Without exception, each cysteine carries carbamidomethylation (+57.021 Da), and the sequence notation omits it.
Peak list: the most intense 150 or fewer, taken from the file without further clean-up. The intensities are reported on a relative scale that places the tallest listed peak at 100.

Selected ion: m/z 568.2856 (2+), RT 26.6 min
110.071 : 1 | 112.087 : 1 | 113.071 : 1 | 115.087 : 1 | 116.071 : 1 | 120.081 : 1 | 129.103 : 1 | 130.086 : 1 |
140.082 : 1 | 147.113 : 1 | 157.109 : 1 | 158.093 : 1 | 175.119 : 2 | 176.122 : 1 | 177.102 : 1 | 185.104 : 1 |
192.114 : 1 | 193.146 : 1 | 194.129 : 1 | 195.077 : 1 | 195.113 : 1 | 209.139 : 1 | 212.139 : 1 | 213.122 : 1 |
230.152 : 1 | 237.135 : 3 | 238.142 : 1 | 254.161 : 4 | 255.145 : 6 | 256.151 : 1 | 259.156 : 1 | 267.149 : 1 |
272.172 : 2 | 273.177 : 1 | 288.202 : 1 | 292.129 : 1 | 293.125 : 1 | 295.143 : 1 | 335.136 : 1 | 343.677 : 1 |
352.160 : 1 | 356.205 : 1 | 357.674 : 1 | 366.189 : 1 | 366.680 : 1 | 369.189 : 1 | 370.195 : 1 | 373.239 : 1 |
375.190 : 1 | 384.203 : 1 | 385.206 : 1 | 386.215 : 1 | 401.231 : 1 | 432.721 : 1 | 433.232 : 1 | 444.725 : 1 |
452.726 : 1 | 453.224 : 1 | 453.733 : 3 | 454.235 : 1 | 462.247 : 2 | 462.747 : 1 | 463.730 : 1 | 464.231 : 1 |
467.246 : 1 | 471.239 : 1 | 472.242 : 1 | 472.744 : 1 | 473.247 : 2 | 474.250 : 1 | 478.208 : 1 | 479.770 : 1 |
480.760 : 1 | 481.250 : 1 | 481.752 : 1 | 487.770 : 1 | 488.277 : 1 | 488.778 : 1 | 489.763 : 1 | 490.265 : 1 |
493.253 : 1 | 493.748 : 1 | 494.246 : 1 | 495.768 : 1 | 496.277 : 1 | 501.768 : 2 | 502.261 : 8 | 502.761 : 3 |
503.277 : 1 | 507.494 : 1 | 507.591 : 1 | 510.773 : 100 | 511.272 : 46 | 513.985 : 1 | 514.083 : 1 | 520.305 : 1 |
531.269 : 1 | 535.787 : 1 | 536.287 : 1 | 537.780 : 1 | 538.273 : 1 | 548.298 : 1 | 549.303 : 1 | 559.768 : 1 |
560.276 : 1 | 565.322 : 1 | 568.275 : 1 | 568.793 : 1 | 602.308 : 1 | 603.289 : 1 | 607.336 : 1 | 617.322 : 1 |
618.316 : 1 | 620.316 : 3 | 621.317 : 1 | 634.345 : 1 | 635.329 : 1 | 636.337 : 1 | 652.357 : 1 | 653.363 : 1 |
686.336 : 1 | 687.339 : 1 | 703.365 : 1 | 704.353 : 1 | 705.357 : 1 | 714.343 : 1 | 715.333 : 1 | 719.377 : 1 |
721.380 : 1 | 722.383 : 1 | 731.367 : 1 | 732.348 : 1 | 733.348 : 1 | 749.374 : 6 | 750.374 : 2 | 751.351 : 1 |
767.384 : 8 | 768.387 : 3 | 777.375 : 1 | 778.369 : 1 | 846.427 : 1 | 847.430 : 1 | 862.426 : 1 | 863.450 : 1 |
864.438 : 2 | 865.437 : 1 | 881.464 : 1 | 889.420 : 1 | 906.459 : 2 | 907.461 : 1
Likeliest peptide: DPRFFSNPR
Match confidence: 99%
Other candidates: none
Modified residues: none; Chemical formula: C51H74N16O14; Monoisotopic mass: 1134.5570 Da; Error: -0.3 ppm; Share of listed intensity explained: 86%; Stretches of unproven order: none
Assigned peaks: 112.087 = immonium R-17, 120.081 = immonium F, 157.109 = y1-18, 158.093 = y1-17, 175.119 = y1, 176.122 = y1 iso1, 195.077 = b2-18, 254.161 = y2-18, 255.145 = y2-17, 267.149 = int FF-28, 272.172 = y2, 273.177 = y2 iso1, 295.143 = int FF, 352.160 = b3-17, 366.680 = b6-18^2+, 369.189 = b3, 370.195 = b3 iso1, 375.190 = y6-18^2+, 386.215 = y3, 401.231 = int PRF, 453.733 = y7-17^2+, 454.235 = y7-17^2+ iso1, 462.247 = y7^2+, 462.747 = y7^2+ iso1, 473.247 = y4, 474.250 = y4 iso1, 501.768 = y8-18^2+, 502.261 = y8-17^2+, 502.761 = y8-17^2+ iso1, 510.773 = y8^2+, 511.272 = y8^2+ iso1, 548.298 = int PRFF, 549.303 = int PRFF iso1, 559.768 = precursor-17^2+, 602.308 = y5-18, 603.289 = y5-17, 620.316 = y5, 621.317 = y5 iso1, 635.329 = int PRFFS, 636.337 = int PRFFS iso1, 732.348 = b6-18, 733.348 = b6-18 iso1, 749.374 = y6-18, 750.374 = y6-18 iso1, 767.384 = y6, 768.387 = y6 iso1, 906.459 = y7-17, 907.461 = y7-17 iso1

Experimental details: Recorded for this sample: run type: standard. The method of fragmentation was HCD. The peptides are synthetic standards.